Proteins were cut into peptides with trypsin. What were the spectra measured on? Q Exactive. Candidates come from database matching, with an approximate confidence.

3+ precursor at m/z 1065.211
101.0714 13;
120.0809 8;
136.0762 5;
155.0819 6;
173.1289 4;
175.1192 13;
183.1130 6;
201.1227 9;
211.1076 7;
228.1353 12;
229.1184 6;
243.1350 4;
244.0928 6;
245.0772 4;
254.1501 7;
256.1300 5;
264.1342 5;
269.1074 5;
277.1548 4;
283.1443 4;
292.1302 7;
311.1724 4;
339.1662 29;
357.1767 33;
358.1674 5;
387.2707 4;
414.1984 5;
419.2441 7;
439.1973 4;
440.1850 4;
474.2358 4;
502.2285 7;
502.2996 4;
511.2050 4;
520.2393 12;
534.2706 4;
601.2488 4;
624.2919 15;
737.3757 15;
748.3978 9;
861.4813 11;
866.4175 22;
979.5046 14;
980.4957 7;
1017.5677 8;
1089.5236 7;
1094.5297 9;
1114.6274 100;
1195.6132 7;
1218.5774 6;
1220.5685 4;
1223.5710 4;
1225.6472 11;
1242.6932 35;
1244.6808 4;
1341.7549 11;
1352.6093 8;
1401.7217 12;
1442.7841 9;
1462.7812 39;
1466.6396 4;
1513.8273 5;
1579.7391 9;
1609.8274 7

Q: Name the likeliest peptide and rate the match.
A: HMNQILEIDEENLTATVQPGVITLDMIR
Chance of being right: 0.99
Also possible: none close

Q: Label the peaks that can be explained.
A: imm Q at 101.0714 | PG internal at 155.0819 | TV-CO internal at 173.1289 | y1 at 175.1192 | TV-H2O internal at 183.1130 | TV internal at 201.1227 | NL internal at 228.1353 | ID internal at 229.1184 | LE internal at 243.1350 | EN internal at 244.0928 | DE internal at 245.0772 | PGV internal at 254.1501 | b2 at 269.1074 | ENL-H2O internal at 339.1662 | ENL internal at 357.1767 | y3 at 419.2441 | b4 at 511.2050 | y4 at 534.2706 | b5 at 624.2919 | b6 at 737.3757 | y6 at 748.3978 | y7 at 861.4813 | b7 at 866.4175 | b8 at 979.5046 | y9 at 1017.5677 | b9 at 1094.5297 | y10 at 1114.6274 | b10 at 1223.5710 | y11-NH3 at 1225.6472 | y11 at 1242.6932 | y12 at 1341.7549 | b11 at 1352.6093 | y13 at 1442.7841 | b12 at 1466.6396 | y14 at 1513.8273 | b13 at 1579.7391